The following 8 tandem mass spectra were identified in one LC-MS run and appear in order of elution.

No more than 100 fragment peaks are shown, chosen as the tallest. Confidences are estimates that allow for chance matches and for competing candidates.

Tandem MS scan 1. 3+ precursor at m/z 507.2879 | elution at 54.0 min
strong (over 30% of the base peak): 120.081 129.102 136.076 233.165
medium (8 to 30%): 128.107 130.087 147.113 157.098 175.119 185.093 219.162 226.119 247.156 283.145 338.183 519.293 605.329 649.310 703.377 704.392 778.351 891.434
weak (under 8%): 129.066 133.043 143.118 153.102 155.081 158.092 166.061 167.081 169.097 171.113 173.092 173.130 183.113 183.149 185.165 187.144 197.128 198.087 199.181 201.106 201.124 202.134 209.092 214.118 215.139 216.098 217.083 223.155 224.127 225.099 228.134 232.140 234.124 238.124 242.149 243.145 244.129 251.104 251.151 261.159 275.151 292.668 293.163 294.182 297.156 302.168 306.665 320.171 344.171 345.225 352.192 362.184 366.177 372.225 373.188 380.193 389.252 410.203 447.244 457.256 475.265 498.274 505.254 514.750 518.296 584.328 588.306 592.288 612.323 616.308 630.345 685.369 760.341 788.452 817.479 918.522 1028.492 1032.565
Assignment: FIGAVNTLVSENKK
How sure: very high, 99%
Source protein: shikimate dehydrogenase (NADP(+)) (TDE_1640, Q73M69)
Assignments: 147.11 y1 +K | 389.25 y3 +NK | 518.30 y4 +E | 605.33 y5 +S | 704.39 y6 +V | 817.48 y7 +L | 918.52 y8 +T | 1032.57 y9 +N | 630.35 y12++ +GAV | 261.16 b2 +FI | 703.38 b7 | 129.10 y1-H2O | 130.09 y1-NH3 | 372.23 y3-NH3 | 588.31 y5-NH3 | 243.15 b2-H2O | 584.33 b6-H2O | 685.37 b7-H2O | 233.17 a2 | 228.13 internal GAV | 242.15 internal IGA | 120.08 immonium F

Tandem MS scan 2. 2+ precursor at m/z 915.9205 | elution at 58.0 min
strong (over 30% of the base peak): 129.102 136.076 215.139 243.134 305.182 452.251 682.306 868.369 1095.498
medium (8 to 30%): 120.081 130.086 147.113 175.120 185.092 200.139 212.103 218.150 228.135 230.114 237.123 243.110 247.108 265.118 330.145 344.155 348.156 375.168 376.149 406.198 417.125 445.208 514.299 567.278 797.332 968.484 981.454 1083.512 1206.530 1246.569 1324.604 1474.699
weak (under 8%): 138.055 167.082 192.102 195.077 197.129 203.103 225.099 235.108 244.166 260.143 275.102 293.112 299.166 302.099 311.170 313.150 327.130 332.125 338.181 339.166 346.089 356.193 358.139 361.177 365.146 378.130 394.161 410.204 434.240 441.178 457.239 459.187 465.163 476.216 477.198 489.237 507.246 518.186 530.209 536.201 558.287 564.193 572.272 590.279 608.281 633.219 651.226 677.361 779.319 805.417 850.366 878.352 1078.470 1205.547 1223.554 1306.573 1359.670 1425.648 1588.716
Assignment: IEYTTQNIADDDFSAK
How sure: very high, 99%
Source protein: DUF4097 domain-containing protein (TDE_1859, Q73LK3)
Assignments: 147.11 y1 +K | 218.15 y2 +A | 305.18 y3 +S | 452.25 y4 +F | 567.28 y5 +D | 682.31 y6 +D | 797.33 y7 +D | 868.37 y8 +A | 981.45 y9 +I | 1095.50 y10 +N | 1223.55 y11 +Q | 1324.60 y12 +T | 1425.65 y13 +T | 1588.72 y14 +Y | 243.13 b2 +IE | 406.20 b3 +Y | 507.25 b4 +T | 129.10 y1-H2O | 130.09 y1-NH3 | 200.14 y2-H2O | 434.24 y4-H2O | 779.32 y7-H2O | 850.37 y8-H2O | 1078.47 y10-NH3 | 1205.55 y11-H2O | 1206.53 y11-NH3 | 489.24 b4-H2O | 590.28 b5-H2O | 1246.57 b11-H2O | 215.14 a2 | 185.09 internal TT-H2O | 203.10 internal TT | 212.10 internal TQ-H2O | 228.14 internal NI | 230.11 internal TQ | 235.11 internal FS | 237.12 internal YT-CO | 243.11 internal QN | 247.11 internal YT-H2O | 265.12 internal YT | 275.10 internal EY-H2O | 293.11 internal EY | 302.10 internal ADD | 344.16 internal TQN | 346.09 internal DDD | 356.19 internal QNI | 376.15 internal EYT-H2O | 378.13 internal DDF | 394.16 internal EYT | 417.13 internal ADDD | 457.24 internal TQNI | 465.16 internal DDFS | 120.08 immonium F | 136.08 immonium Y

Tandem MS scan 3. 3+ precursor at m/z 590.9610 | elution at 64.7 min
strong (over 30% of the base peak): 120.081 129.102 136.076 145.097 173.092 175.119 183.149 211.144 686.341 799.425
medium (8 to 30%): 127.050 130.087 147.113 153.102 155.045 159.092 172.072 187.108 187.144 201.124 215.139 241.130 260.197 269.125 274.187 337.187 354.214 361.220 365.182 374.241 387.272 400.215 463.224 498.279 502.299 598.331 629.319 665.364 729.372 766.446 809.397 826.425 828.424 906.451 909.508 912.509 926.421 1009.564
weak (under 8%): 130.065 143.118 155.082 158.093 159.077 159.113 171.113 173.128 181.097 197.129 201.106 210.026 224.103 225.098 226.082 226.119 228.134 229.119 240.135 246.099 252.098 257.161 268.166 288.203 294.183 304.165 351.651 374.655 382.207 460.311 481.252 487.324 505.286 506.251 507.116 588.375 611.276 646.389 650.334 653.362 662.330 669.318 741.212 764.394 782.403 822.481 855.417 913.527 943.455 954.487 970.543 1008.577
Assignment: QDIDRVTDYYDIVR
How sure: very high, 99%
Source protein: CRISPR-associated protein Cas2 (TDE_2047, Q73L19)
Assignments: 175.12 y1 +R | 274.19 y2 +V | 387.27 y3 +I | 502.30 y4 +D | 665.36 y5 +Y | 650.33 y10++ | 764.39 y12++ +ID | 828.42 b7 | 943.46 b8 +D | 158.09 y1-NH3 | 257.16 y2-NH3 | 226.08 b2-H2O | 611.28 b5-NH3 | 926.42 b8-NH3 | 463.22 b8-H2O++ | 136.08 immonium Y

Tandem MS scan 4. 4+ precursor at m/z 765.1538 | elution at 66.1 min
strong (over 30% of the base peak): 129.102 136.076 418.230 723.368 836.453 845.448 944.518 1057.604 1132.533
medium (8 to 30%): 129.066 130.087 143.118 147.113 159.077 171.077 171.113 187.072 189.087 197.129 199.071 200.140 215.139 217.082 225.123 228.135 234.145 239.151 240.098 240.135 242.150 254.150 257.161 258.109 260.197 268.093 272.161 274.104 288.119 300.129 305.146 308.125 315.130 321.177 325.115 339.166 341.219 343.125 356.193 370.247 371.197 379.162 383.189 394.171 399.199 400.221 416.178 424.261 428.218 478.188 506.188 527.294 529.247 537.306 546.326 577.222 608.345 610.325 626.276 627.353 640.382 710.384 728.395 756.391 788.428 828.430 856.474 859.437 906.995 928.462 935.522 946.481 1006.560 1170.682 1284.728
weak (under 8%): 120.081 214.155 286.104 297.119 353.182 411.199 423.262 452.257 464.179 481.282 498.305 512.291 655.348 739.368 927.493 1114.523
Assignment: KQLQETMSEGITGEQLNILVGNQKPSSK
How sure: very high, 99%
Source protein: M18 family aminopeptidase (TDE_2589, Q73K28)
Assignments: 147.11 y1 +K | 234.15 y2 +S | 321.18 y3 +S | 418.23 y4 +P | 546.33 y5 +K | 788.43 y7 +NQ | 845.45 y8 +G | 944.52 y9 +V | 1057.60 y10 +L | 1170.68 y11 +I | 1284.73 y12 +N | 856.47 y16++ | 907.00 y17++ +T | 257.16 b2 +KQ | 370.25 b3 +L | 498.31 b4 +Q | 627.35 b5 +E | 728.40 b6 +T | 859.44 b7 +M | 1132.53 b10 +SEG | 129.10 y1-H2O | 130.09 y1-NH3 | 400.22 y4-H2O | 828.43 y8-NH3 | 927.49 y9-NH3 | 239.15 b2-H2O | 240.14 b2-NH3 | 120.08 b2-H2O++ | 481.28 b4-NH3 | 610.33 b5-NH3 | 710.38 b6-H2O | 928.46 b8-H2O | 1114.52 b10-H2O | 143.12 internal GI-CO | 159.08 internal TG | 171.11 internal GI | 187.07 internal EG | 189.09 internal SE-CO | 197.13 internal IT-H2O | 199.07 internal SE-H2O | 200.14 internal LN-CO | 214.16 internal QL-CO | 215.14 internal IT | 217.08 internal SE | 228.14 internal LN | 240.10 internal QE-H2O | 242.15 internal QL | 254.15 internal GIT-H2O | 258.11 internal QE | 272.16 internal GIT | 274.10 internal SEG | 288.12 internal TGE | 297.12 internal GEQ-H2O | 300.13 internal GNQ | 315.13 internal GEQ | 341.22 internal LNI | 356.19 internal QLN | 399.20 internal VGNQ | 416.18 internal TGEQ | 428.22 internal GEQL

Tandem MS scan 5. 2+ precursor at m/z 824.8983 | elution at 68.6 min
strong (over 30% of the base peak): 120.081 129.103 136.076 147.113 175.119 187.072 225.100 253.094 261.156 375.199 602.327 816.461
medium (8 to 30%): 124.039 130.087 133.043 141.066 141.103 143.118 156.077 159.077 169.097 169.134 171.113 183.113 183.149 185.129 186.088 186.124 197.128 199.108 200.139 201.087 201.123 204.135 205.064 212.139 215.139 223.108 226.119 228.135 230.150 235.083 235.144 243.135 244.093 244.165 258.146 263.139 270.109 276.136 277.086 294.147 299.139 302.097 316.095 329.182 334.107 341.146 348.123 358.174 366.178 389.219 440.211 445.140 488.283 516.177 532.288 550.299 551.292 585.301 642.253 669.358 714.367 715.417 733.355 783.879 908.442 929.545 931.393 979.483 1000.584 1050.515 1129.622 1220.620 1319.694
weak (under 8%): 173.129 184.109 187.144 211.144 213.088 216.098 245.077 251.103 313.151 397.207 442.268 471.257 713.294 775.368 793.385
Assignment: ADEGM[Oxidation]EALTININGGK
How sure: very high, 99%
Source protein: Lipoprotein (TDE_0626, Q73Q18)
Assignments: 147.11 y1 +K | 204.14 y2 +G | 261.16 y3 +G | 375.20 y4 +N | 488.28 y5 +I | 602.33 y6 +N | 715.42 y7 +I | 816.46 y8 +T | 929.55 y9 +L | 1000.58 y10 +A | 1129.62 y11 +E | 187.07 b2 +AD | 129.10 y1-H2O | 130.09 y1-NH3 | 186.12 y2-H2O | 358.17 y4-NH3 | 471.26 y5-NH3 | 585.30 y6-NH3 | 159.08 a2 | 302.10 internal DEG | 316.10 internal EGM[Oxidation]-H2O | 329.18 internal TIN | 334.11 internal EGM[Oxidation] | 348.12 internal M[Oxidation]EA | 442.27 internal LTIN

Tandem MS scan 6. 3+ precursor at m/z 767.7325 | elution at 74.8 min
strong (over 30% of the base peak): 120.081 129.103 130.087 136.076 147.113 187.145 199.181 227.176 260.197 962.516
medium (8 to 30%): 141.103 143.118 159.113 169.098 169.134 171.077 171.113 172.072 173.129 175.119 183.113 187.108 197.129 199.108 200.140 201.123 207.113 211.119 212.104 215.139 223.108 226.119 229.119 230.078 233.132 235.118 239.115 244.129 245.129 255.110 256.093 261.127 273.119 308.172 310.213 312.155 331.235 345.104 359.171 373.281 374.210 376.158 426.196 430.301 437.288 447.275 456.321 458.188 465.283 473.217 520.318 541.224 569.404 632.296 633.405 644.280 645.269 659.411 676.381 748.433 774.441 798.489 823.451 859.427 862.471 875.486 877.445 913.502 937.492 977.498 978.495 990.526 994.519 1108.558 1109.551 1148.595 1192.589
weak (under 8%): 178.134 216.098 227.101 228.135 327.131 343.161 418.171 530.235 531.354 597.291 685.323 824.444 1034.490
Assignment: NGTYVDKVIYSVSTDQTVALK
How sure: high, 90%
Source protein: Lipoprotein, putative (TDE_1072, Q73NT0)
Assignments: 147.11 y1 +K | 260.20 y2 +L | 331.24 y3 +A | 430.30 y4 +V | 531.35 y5 +T | 659.41 y6 +Q | 774.44 y7 +D | 875.49 y8 +T | 962.52 y9 +S | 172.07 b2 +NG | 273.12 b3 +T | 877.45 b8 | 990.53 b9 +I | 129.10 y1-H2O | 130.09 y1-NH3 | 255.11 b3-H2O | 256.09 b3-NH3 | 418.17 b4-H2O | 859.43 b8-H2O | 136.08 immonium Y

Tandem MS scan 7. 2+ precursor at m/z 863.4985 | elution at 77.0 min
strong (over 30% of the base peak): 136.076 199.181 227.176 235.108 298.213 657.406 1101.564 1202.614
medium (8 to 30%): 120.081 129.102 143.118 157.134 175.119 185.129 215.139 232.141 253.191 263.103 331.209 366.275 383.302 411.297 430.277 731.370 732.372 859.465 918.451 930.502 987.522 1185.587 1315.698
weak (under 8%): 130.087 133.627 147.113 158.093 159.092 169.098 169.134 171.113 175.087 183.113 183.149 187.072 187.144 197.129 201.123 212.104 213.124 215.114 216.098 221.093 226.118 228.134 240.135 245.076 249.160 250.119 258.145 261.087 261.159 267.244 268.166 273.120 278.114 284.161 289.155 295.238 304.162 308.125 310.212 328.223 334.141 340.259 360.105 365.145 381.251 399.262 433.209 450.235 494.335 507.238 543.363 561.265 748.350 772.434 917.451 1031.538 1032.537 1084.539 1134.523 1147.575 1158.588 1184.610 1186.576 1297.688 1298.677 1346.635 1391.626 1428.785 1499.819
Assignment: LLALLTNGASDNIVVGR
How sure: very high, 99%
Source protein: EF-hand domain-containing protein (TDE_2178, Q73KN9)
Assignments: 175.12 y1 +R | 232.14 y2 +G | 331.21 y3 +V | 430.28 y4 +V | 543.36 y5 +I | 657.41 y6 +N | 772.43 y7 +D | 859.47 y8 +S | 930.50 y9 +A | 987.52 y10 +G | 1101.56 y11 +N | 1202.61 y12 +T | 1315.70 y13 +L | 1428.79 y14 +L | 1499.82 y15 +A | 227.18 b2 +LL | 298.21 b3 +A | 411.30 b4 +L | 158.09 y1-NH3 | 215.11 y2-NH3 | 1084.54 y11-NH3 | 1184.61 y12-H2O | 1185.59 y12-NH3 | 1297.69 y13-H2O | 1298.68 y13-NH3 | 199.18 a2 | 383.30 a4 | 157.13 internal LA-CO | 185.13 internal LA | 187.14 internal LT-CO | 197.13 internal LT-H2O | 215.14 internal LT | 216.10 internal TN | 228.13 internal NI | 273.12 internal TNG | 310.21 internal LLT-H2O | 328.22 internal LLT | 399.26 internal ALLT

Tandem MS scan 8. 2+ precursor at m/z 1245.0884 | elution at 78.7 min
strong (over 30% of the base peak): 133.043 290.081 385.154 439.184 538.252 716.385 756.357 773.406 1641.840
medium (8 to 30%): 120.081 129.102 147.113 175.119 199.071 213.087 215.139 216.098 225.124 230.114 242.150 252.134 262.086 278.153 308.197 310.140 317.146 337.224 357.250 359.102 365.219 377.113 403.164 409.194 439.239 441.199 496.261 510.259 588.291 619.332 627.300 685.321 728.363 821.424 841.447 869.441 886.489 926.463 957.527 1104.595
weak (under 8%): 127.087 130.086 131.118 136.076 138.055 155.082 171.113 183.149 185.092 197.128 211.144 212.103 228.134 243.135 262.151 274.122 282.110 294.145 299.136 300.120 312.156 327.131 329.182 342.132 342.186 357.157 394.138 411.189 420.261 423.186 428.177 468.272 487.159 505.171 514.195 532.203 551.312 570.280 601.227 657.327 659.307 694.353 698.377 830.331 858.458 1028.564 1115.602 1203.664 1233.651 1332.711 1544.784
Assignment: ELC[Carbamidomethyl]ESQTPPDEVFAIGPPIMMK
How sure: very high, 99%
Source protein: Oxidoreductase, NAD-binding (TDE_0408, Q73QN5)
Assignments: 147.11 y1 +K | 278.15 y2 +M | 409.19 y3 +M | 619.33 y5 +PI | 716.39 y6 +P | 773.41 y7 +G | 886.49 y8 +I | 957.53 y9 +A | 1104.60 y10 +F | 1203.66 y11 +V | 1332.71 y12 +E | 1544.78 y14 +PD | 1641.84 y15 +P | 821.42 y15++ | 243.14 b2 +EL | 403.16 b3 +C[Carbamidomethyl] | 532.20 b4 +E | 129.10 y1-H2O | 130.09 y1-NH3 | 225.12 b2-H2O | 385.15 b3-H2O | 514.20 b4-H2O | 601.23 b5-H2O | 830.33 b7-H2O | 215.14 a2 | 242.15 internal AIG | 252.13 internal GPP | 299.14 internal SQT-H2O | 308.20 internal PPI | 310.14 internal PPD | 317.15 internal SQT | 342.13 internal PDE | 342.19 internal PIM | 359.10 internal C[Carbamidomethyl]ES-H2O | 365.22 internal IGPP | 377.11 internal C[Carbamidomethyl]ES | 411.19 internal TPPD | 439.18 internal PPDE | 439.24 internal PPIM | 441.20 internal PDEV | 505.17 internal C[Carbamidomethyl]ESQ | 538.25 internal PPDEV | 570.28 internal PPIMM | 659.31 internal PDEVFA | 685.32 internal PPDEVF | 120.08 immonium F | 133.04 immonium C(cam)

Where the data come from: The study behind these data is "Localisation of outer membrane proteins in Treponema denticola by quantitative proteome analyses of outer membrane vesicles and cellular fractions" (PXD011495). The sample is from Treponema denticola ATCC 35405. Label-free proteomics of Treponema denticola outer membrane vesicles and cellular fractions to localise outer membrane proteins and lipoproteins. Whole cell samples are compared with other fractions across replicates. Sample conditions: strain: ATCC 35405. The peptides come from proteins digested with trypsin. Which instrument and fragmentation? Q Exactive and HCD.